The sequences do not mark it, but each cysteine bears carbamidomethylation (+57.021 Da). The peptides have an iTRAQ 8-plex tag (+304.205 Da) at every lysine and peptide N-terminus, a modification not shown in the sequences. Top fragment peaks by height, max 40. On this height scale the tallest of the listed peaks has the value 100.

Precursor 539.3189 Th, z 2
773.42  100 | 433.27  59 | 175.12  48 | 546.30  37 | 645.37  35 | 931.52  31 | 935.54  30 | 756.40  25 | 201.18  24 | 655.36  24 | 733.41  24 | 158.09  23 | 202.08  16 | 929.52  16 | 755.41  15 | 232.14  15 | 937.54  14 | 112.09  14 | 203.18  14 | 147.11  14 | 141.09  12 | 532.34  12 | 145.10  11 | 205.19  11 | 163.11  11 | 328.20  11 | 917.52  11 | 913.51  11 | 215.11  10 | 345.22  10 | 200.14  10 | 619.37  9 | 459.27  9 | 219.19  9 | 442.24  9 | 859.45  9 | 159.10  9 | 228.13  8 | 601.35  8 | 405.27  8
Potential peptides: {"QVSNIGR": "99%"}
Modified residues: only the fixed ones; Chemical formula: C38[13C]7H80N15[15N]O14; Theoretical neutral mass: 1076.6245 Da; Cleavages seen: 6 of 6; From protein: Probable ATP-dependent RNA helicase DDX41 (DDX41, A0A452E157); Measured neutral mass: 1076.623 Da; Order taken from the database: none
Fragment assignments: Imm-R-NH3 = 112.09, y1-NH3 = 158.09, y1 = 175.12, internal NI-CO = 200.14, internal SN = 202.08, y2-NH3 = 215.11, internal NI = 228.13, y2 = 232.14, y3-NH3 = 328.20, y3 = 345.22, a1 = 405.27, b1 = 433.27, y4-NH3 = 442.24, y4 = 459.27, b2 = 532.34, y5 = 546.30, b3-H2O = 601.35, b3 = 619.37, y6 = 645.37, b4 = 733.41

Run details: This sample is of Capra hircus origin. The sample: strain: Anhui white goat; material: ovary; itraq mix: prepubertal and pubertal ovaries. The enzyme used for digestion was trypsin. The mass spectrometer used for acquisition was Q Exactive HF.